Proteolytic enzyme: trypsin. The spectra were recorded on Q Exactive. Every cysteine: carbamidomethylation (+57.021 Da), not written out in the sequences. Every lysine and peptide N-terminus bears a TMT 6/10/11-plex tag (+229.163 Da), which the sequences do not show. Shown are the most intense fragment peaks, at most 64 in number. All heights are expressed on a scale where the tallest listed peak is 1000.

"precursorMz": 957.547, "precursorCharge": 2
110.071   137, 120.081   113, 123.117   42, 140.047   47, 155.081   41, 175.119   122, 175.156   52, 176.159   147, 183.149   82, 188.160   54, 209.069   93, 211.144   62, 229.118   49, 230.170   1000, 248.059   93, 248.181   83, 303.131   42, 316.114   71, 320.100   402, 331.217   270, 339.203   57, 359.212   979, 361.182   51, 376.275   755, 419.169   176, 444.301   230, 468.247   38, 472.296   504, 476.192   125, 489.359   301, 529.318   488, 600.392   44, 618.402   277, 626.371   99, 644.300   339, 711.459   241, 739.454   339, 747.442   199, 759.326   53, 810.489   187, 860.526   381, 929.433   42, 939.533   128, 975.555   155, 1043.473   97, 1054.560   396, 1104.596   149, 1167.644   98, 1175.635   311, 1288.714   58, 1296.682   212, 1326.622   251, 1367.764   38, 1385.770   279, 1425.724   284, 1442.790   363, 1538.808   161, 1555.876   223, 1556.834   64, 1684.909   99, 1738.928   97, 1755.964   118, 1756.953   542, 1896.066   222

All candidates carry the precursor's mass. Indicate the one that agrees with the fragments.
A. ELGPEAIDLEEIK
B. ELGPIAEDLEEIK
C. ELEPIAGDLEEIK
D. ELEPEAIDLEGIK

B, ELGPIAEDLEEIK. Ion matches (b and y): 20 for A, 24 for B, 16 for C and 8 for D.

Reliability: 99%
Annotation:
376.275,y1
489.359,y2
618.402,y3
747.442,y4
860.526,y5
975.555,y6
1104.596,y7
1175.635,y8
1288.714,y9
1385.770,y10
1442.790,y11
1555.876,y12
359.212,b1
472.296,b2
529.318,b3
626.371,b4
739.454,b5
810.489,b6
939.533,b7
1054.560,b8
1167.644,b9
1296.682,b10
1425.724,b11
1538.808,b12
600.392,y3-H2O
1367.764,y10-H2O
331.217,a1
444.301,a2
711.459,a5
155.081,GP internal
183.149,PI-CO internal
211.144,PI internal
229.118,DL internal
316.114,AED internal
339.203,GPIA internal
230.170,tag ion